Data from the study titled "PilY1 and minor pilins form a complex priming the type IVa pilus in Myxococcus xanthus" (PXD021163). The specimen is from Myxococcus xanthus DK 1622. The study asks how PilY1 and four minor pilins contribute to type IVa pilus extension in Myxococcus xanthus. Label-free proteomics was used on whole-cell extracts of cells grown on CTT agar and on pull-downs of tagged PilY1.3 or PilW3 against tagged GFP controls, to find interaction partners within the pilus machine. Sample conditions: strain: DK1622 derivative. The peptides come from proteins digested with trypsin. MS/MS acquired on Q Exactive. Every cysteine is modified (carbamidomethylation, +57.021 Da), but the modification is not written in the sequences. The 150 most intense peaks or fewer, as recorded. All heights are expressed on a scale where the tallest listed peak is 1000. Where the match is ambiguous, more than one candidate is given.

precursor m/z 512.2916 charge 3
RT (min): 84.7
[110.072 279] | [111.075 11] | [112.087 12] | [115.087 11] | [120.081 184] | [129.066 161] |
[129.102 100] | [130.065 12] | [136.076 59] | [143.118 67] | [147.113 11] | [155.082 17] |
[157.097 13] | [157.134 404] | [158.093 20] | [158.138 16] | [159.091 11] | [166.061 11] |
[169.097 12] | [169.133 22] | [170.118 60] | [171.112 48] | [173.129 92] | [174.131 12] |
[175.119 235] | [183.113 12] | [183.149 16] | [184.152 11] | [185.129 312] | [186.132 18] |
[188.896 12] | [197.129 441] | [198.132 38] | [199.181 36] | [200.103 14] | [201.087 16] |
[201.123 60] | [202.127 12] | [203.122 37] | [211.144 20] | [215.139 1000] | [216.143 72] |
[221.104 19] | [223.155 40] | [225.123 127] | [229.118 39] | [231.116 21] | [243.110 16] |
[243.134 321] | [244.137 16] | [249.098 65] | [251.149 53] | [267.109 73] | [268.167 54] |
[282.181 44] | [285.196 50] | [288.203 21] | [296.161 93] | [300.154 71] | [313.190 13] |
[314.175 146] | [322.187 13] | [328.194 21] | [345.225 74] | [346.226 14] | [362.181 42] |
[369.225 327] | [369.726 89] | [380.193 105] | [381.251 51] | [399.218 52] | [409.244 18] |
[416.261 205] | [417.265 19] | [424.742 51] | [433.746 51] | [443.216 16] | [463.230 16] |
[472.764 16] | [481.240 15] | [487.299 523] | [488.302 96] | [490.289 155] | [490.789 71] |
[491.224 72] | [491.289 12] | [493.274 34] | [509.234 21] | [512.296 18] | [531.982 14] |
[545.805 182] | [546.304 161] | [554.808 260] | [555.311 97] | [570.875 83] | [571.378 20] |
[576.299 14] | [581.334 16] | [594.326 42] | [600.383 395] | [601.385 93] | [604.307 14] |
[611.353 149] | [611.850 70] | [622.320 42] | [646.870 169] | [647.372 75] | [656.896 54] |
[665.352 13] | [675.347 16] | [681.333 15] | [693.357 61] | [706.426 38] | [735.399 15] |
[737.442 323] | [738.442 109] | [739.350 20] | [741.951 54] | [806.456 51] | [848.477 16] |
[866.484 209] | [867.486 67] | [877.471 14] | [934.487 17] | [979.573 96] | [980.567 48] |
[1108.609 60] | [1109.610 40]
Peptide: EIALELEHLAAGIR (confidence 99%)
Modifications: none
Monoisotopic mass: 1533.8515 Da
Precursor mass error: +1.0 ppm
Intensity explained: 76%
Backbone bonds with an ion: 12 of 13
Protein match: Chromosome partition protein Smc (smc, Q1D2R5)
Residues: 940-953
Neutral mass: 1533.853 Da
Residues the ladder does not order: E1-I2
Fragment assignments: 110.072 -> imm H, 111.075 -> imm H isotope, 112.087 -> imm R-NH3, 129.066 -> AG internal, 143.118 -> GI-CO internal, 157.134 -> IA-CO internal, 158.093 -> y1-NH3, 158.138 -> IA-CO internal isotope, 171.112 -> GI internal, 175.119 -> y1, 185.129 -> IA internal, 186.132 -> IA internal isotope, 200.103 -> AAG internal, 215.139 -> a2, 216.143 -> a2 isotope, 223.155 -> HL-CO internal, 225.123 -> b2-H2O, 243.134 -> b2, 244.137 -> b2 isotope, 249.098 -> EH-H2O internal, 251.149 -> HL internal, 267.109 -> EH internal, 288.203 -> y2, 296.161 -> b3-H2O, 314.175 -> b3, 322.187 -> HLA internal, 345.225 -> y3, 346.226 -> y3 isotope, 362.181 -> LEH-H2O internal, 369.225 -> y7++, 369.726 -> y7++ isotope, 380.193 -> LEH internal, 409.244 -> b4-H2O, 416.261 -> y4, 417.265 -> y4 isotope, 424.742 -> y8-H2O++, 433.746 -> y8++, 487.299 -> y5, 488.302 -> y5 isotope, 490.289 -> y9++, 490.789 -> y9++ isotope, 491.289 -> y9++ 2nd isotope, 493.274 -> LEHL internal, 509.234 -> ELEH internal, 545.805 -> y10-H2O++, 546.304 -> y10-H2O++ isotope, 554.808 -> y10++, 555.311 -> y10++ isotope, 600.383 -> y6, 601.385 -> y6 isotope, 611.353 -> y11++, 611.850 -> y11++ isotope, 646.870 -> y12++, 647.372 -> y12++ isotope, 737.442 -> y7, 738.442 -> y7 isotope, 848.477 -> y8-H2O, 866.484 -> y8, 867.486 -> y8 isotope, 979.573 -> y9, 980.567 -> y9 isotope, 1108.609 -> y10, 1109.610 -> y10 isotope